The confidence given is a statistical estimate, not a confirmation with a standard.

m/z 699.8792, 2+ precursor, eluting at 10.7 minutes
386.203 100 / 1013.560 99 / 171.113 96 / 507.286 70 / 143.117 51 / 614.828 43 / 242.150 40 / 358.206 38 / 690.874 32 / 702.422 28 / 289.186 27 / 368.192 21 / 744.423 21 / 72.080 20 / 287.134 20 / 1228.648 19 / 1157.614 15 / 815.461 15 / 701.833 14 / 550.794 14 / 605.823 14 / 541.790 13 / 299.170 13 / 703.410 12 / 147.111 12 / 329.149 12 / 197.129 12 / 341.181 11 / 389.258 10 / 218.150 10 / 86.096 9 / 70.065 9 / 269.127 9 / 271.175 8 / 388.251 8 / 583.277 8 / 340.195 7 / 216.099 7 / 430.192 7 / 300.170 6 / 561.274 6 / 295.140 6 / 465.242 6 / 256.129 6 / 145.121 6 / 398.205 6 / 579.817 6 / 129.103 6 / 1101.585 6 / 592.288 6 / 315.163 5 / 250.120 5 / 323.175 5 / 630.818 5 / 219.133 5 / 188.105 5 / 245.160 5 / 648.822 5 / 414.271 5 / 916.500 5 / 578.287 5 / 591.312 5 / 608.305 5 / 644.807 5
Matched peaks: 147.11 y1 | 218.15 y2 | 289.19 y3 | 388.25 y4 | 744.42 y7 | 815.46 y8 | 916.50 y9 | 1013.56 y10 | 507.29 y10²⁺ | 550.79 y11²⁺ | 1157.61 y12 | 1228.65 y13 | 614.83 y13²⁺ | 171.11 b2 | 242.15 b3 | 299.17 b4 | 386.20 b5 | 129.10 y1-H2O | 271.18 y3-H2O | 541.79 y11-H2O²⁺ | 605.82 y13-H2O²⁺ | 368.19 b5-H2O | 465.24 b6-H2O | 143.12 a2 | 358.21 a5 | 690.87 precursor-H2O²⁺ | 216.10 int(AGS) | 315.16 int(VAGS) | 398.21 int(PTAQ) | 430.19 int(TAQE) | 70.07 imm. P | 72.08 imm. V
Proposed peptides:
1. AVAGSPTAQEVVAAK, probability 0.99
Modifications: none
Formula: C60H103N17O21
Mass error: -5.4 ppm
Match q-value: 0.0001
Source protein: 5,6,7,8-tetrahydromethanopterin hydro-lyase (fae, G4SVQ0)
Protein positions: 145-159
Observed mass: 1397.744 Da

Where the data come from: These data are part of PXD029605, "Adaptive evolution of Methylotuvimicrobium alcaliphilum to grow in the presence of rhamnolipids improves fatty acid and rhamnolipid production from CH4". Sample from Methylotuvimicrobium alcaliphilum 20Z. The peptides come from proteins digested with trypsin. Instrument = 6550 iFunnel Q-TOF LC/MS.